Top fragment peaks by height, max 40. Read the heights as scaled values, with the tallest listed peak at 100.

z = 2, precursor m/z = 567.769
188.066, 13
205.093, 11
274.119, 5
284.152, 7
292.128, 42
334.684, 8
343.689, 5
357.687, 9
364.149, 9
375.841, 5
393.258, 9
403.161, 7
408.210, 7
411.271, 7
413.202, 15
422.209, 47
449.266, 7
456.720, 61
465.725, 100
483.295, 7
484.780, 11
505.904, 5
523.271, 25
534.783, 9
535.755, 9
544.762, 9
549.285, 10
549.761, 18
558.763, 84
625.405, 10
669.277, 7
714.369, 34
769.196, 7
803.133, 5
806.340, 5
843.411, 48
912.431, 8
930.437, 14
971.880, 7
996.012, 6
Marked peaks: y2 (292.128), y5 (669.277), y6 (806.340), b5(2+) (284.152), b6 (714.369), b6(2+) (357.687), b7 (843.411), b7(2+) (422.209), b8 (930.437), b8(2+) (465.725), y2-18 (274.119), y3-18 (403.161), b5-18 (549.285), b7-18(2+) (413.202), b8-18 (912.431), b8-18(2+) (456.720), precursor-18(2+) (558.763), int(FES) (364.149)
Peptide matches:
1. RTAHTFESW (99%)
PTMs: none; Calculated monoisotopic mass: 1133.5254 Da; Matched intensity: 72%; Cleavages seen: 6 of 8; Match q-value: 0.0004; From protein: Protein Aster-A (GRAMD1A, Q96CP6); Organism: Homo sapiens; Order not shown by the fragments: R1-A3

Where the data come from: Biological source: Homo sapiens. The experiment did not involve protease digestion of the sample. Note that fragmentation was by CID.